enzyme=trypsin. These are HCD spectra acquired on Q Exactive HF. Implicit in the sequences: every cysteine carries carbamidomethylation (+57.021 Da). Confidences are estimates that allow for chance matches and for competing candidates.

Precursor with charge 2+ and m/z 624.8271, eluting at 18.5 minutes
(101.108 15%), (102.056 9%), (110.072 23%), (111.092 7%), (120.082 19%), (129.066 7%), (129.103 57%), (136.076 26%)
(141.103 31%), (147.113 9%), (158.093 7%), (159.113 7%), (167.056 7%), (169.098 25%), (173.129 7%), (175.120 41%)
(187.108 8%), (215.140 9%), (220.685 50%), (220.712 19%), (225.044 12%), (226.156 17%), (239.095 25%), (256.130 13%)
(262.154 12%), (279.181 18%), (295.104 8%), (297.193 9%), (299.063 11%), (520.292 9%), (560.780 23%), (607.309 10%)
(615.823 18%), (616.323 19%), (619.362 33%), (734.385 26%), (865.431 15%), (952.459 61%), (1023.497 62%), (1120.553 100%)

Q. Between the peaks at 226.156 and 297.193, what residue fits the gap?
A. The distance between the peaks is 71.037, which fits the residue mass of alanine (A), 71.037.

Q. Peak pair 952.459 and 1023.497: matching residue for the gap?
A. That is a gap of 71.038, so it matches alanine (A) (residue mass 71.037).

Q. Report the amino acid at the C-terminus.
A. Arginine [R].

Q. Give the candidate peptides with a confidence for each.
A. KPASMDVTLMR - almost certain, 99%

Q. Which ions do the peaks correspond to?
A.
| m/z | ion |
|---|---|
| 101.108 | a1 |
| 141.103 | internal-PA-CO |
| 158.093 | y1-NH3 |
| 169.098 | internal-PA |
| 175.120 | y1 |
| 215.140 | internal-TL |
| 226.156 | b2 |
| 256.130 | internal-PAS |
| 279.181 | b3-H2O |
| 297.193 | b3 |
| 520.292 | y4 |
| 560.780 | y10²⁺ |
| 615.823 | p-H2O²⁺ |
| 616.323 | p-H2O²⁺ M+1 |
| 619.362 | y5 |
| 734.385 | y6 |
| 865.431 | y7 |
| 952.459 | y8 |
| 1023.497 | y9 |
| 1120.553 | y10 |

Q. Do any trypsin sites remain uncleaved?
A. There are none.

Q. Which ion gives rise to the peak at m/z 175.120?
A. For m/z 175.120, the assignment is y1: the last residue (R), charge 1+.